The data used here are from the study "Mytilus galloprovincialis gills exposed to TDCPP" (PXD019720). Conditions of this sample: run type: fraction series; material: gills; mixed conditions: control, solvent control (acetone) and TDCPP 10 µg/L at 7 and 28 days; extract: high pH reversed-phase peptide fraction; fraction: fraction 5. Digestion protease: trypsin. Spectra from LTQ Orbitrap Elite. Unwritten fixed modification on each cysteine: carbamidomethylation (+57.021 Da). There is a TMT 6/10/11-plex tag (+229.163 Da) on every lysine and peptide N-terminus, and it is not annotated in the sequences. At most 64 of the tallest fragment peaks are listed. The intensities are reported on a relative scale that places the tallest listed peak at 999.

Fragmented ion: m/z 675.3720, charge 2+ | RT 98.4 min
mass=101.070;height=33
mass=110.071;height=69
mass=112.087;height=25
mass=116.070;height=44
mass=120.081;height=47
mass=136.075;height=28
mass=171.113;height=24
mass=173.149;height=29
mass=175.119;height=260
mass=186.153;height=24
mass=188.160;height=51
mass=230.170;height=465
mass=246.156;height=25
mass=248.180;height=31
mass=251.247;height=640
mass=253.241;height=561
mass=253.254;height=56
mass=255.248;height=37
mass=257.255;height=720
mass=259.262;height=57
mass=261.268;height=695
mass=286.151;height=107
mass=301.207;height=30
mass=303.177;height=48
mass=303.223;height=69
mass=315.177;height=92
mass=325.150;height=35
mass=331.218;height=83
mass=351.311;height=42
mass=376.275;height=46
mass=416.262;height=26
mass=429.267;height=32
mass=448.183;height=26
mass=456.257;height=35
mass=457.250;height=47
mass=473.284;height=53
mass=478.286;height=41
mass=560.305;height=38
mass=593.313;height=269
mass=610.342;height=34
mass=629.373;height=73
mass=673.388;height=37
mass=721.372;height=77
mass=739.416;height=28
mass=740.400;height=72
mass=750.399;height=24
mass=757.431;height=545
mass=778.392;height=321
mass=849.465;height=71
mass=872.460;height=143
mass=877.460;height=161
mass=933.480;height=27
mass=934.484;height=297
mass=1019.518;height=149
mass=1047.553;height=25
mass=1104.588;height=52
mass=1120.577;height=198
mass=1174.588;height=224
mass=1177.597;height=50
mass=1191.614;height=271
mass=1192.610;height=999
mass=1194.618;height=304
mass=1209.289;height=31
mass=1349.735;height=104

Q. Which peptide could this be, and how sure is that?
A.
1. TFDQGVGLGAR, 0.99

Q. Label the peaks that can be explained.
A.
101.070	imm. Q
112.087	imm. R-NH3
120.081	imm. F
175.119	y1
230.170	cleaved tag
246.156	y2
286.151	y3-NH3
303.177	y3
303.223	a1
331.218	b1
416.262	y4
448.183	internal FDQG
456.257	y5-NH3
473.284	y5
478.286	b2
593.313	b3
629.373	y7
721.372	b4
740.400	y8-NH3
750.399	a5
757.431	y8
778.392	b5
849.465	a6
872.460	y9
877.460	b6
934.484	b7
1019.518	y10
1104.588	b9
1349.735	p

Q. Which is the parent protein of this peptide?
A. Caspase 7 (MGAL_10B020689, A0A8B6CB06), residues 68 to 78.

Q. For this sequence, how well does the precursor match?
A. Referenced to the computed m/z of 675.3724, the error is -0.6 ppm.

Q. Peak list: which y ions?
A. y1, y2, y3, y4, y5, y7, y8, y9 and y10.